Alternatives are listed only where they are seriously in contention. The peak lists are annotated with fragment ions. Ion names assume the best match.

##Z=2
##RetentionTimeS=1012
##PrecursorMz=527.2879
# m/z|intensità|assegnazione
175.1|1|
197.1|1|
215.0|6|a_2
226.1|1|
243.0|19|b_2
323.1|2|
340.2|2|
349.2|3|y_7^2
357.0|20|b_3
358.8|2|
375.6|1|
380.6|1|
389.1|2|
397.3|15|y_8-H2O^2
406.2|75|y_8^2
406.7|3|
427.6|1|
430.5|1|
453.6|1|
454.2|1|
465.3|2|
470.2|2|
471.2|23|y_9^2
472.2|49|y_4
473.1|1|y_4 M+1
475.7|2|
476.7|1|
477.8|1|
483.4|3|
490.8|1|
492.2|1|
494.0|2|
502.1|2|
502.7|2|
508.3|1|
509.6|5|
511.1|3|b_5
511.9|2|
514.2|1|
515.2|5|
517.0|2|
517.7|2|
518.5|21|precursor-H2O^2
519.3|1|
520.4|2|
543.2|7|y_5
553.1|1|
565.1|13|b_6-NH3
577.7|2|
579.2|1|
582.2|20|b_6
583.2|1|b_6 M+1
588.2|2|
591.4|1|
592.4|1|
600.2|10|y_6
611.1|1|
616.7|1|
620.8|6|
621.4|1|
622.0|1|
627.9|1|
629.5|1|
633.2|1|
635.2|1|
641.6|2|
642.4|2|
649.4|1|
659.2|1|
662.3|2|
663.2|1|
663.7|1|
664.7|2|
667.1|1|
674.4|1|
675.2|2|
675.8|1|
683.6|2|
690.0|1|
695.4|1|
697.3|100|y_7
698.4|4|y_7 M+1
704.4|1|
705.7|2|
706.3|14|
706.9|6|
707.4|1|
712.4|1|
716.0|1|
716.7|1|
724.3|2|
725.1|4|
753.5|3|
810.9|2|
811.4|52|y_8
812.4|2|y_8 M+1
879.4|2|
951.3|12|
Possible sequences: {"LENPGAPSLR": 0.99}
PTMs: none
Molecular formula: C45H76N14O15
Intensity explained: 73%
Cleavages seen: 6 of 9
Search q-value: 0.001
Source protein: ATP-dependent cobaltochelatase subunit CobN (cobN, A0A510N8M5)
Order not fixed by the main ion series: P7-R10

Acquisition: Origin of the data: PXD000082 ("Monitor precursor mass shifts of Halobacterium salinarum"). Organisms in this study: Halobacterium salinarum and Homo sapiens. Sample conditions: strain: NRC-1; material: gas vesicle-depleted cell lysate; medium: complex Halobacterium medium with trace metals (CM+). Protease: trypsin. The peptide ions were fragmented by CID; the mass spectrometer was LTQ Orbitrap. Fragment tolerance: 0.5 m/z.